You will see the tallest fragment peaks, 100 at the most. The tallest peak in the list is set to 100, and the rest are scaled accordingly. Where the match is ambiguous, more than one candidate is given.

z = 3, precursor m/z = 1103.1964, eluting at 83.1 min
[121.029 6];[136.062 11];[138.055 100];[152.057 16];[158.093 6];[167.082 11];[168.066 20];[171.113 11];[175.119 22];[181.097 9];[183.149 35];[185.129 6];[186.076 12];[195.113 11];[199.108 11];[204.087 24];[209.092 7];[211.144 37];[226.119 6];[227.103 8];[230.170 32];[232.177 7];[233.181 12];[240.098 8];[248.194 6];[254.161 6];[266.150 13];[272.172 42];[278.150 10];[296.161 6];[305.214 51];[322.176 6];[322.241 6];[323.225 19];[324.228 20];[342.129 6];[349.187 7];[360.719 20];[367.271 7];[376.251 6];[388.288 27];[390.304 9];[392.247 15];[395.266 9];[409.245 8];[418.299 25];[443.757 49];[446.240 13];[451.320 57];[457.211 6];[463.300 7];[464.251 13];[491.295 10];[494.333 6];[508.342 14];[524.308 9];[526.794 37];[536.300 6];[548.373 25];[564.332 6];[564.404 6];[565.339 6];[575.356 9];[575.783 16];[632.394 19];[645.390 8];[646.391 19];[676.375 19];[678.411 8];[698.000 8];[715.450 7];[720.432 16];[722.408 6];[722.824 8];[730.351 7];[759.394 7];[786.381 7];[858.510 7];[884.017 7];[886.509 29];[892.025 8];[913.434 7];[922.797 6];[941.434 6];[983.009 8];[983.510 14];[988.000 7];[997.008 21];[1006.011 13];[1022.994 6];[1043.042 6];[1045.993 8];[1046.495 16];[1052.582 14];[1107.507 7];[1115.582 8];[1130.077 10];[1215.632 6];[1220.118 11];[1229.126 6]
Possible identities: no peptide assigned
Observed mass: 3306.567 Da

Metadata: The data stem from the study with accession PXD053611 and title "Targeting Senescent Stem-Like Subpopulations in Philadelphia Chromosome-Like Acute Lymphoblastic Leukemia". Sample: Mus musculus. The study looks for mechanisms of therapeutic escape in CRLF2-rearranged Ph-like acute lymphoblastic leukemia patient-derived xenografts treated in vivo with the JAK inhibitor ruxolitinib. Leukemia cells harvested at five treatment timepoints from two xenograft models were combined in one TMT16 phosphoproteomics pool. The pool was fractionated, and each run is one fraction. Sample conditions: run type: fraction series; material: leukemia cells from xenograft; health: CRLF2-rearranged Ph-like B-cell acute lymphoblastic leukemia; treatment: ruxolitinib in vivo; extract: TiO2 phosphopeptide enrichment; mixed channels: ruxolitinib 0, 3, 7, 28, 56 days in two xenograft models; fraction: 20. Enzyme: trypsin. Spectra were recorded on Q Exactive HF using HCD fragmentation.